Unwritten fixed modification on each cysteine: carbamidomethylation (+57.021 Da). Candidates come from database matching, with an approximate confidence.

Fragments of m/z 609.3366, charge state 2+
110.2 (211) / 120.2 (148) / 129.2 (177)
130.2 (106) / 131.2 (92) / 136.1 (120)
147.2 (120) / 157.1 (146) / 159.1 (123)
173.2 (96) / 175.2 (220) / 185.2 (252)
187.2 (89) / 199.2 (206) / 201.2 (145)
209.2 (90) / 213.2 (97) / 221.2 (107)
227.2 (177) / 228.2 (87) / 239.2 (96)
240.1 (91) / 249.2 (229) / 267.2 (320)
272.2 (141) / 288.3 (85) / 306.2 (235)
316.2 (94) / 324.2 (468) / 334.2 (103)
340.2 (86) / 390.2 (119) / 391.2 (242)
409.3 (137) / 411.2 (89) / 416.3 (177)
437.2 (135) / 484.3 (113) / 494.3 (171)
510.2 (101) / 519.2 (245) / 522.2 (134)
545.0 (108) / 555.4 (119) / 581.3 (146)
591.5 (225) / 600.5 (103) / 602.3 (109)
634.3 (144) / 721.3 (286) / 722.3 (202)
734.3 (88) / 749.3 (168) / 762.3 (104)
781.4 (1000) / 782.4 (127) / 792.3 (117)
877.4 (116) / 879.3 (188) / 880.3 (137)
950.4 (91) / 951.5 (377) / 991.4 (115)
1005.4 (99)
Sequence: EHGIPELAVPR (0.98)
Mods: none
Calculated monoisotopic mass: 1216.6564 Da
Error: +1.8 ppm
Measured neutral mass: 1216.659 Da
Annotated peaks: imm(H) at 110.2, y1-18 at 157.1, y1 at 175.2, a2 at 239.2, b2-18 at 249.2, b2 at 267.2, y2 at 272.2, b3-18 at 306.2, b3 at 324.2, y7^2 at 391.2, a4 at 409.3, b4 at 437.2, y10^2 at 545.0, y5 at 555.4, precursor-18^2 at 600.5, y7 at 781.4, y7+i at 782.4, y9 at 951.5

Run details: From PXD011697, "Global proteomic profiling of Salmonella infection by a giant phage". The origin of the sample is Salmonella phage SPN3US. The study asks whether mass spectrometry can characterise the proteome of the giant Salmonella phage SPN3US during liquid infection of Salmonella Typhimurium. Cultures were infected with phage or mock-infected with buffer and sampled at several time points after infection. Whole-cell proteins were separated by SDS-PAGE and each lane was cut into slices for LC-MS/MS. Protease: trypsin. Spectrometer: Orbitrap Fusion Lumos. Fragment tolerance: 0.5 m/z.